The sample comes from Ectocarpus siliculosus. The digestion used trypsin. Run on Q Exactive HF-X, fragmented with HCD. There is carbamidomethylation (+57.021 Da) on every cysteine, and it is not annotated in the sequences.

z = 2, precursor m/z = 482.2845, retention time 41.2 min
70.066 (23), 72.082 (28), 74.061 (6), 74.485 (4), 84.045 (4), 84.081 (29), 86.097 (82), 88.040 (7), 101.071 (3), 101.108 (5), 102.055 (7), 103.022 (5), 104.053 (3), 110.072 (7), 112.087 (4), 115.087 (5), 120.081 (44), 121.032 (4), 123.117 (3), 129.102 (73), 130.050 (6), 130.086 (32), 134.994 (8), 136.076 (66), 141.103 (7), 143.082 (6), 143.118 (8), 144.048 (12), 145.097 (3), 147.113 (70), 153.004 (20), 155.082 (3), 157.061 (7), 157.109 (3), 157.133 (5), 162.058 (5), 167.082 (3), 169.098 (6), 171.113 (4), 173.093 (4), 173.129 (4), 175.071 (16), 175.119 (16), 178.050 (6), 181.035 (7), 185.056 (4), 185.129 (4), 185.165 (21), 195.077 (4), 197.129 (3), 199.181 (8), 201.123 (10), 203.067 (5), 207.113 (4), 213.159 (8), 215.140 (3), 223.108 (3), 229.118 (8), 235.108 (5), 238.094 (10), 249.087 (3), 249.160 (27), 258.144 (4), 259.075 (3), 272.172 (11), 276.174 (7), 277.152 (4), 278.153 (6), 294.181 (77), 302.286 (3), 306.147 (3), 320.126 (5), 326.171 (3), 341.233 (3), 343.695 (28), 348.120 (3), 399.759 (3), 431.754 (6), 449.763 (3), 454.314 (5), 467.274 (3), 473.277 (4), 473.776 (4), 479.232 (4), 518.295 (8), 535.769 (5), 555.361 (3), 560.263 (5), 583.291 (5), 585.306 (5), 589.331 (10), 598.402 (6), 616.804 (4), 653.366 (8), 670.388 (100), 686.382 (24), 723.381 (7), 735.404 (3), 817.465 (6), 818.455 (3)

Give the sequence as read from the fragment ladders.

For precursor m/z 482.2845 and charge 2+: neutral mass 962.554 Da.

b fragments, read from the N-terminus, starting with one proton (1.007):
b(n) 341.233: +340.226 = a gap that this step does not resolve
b(n) 454.314: +113.081 = L/I
b(n) 555.361: +101.047 = T
b(n) 670.388: +115.027 = D
b(n) 817.465: +147.077 = F
Subtracting water and the last b ion from MH+: 128.09 = K

Together the steps give {340.226}LTDFK, with each open stretch written as its mass. Read L as L or I.

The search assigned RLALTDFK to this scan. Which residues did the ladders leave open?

RLA accounts for the 340.226 gap (calc. 340.222).
Calculated mass 962.555 Da; observed 962.554 Da.

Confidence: highly likely, 95%
Assigned peaks: 74.061 imm(T), 84.081 imm(K-NH3), 86.097 imm(L/I), 88.040 imm(D), 101.108 imm(K), 112.087 imm(R-NH3), 120.081 imm(F), 129.102 y1-H2O, 130.086 y1-NH3, 147.113 y1, 277.152 y2-NH3, 294.181 y2, 341.233 b3, 454.314 b4, 473.277 p-H2O++, 473.776 p-NH3++, 555.361 b5, 653.366 b6-NH3, 670.388 b6, 817.465 b7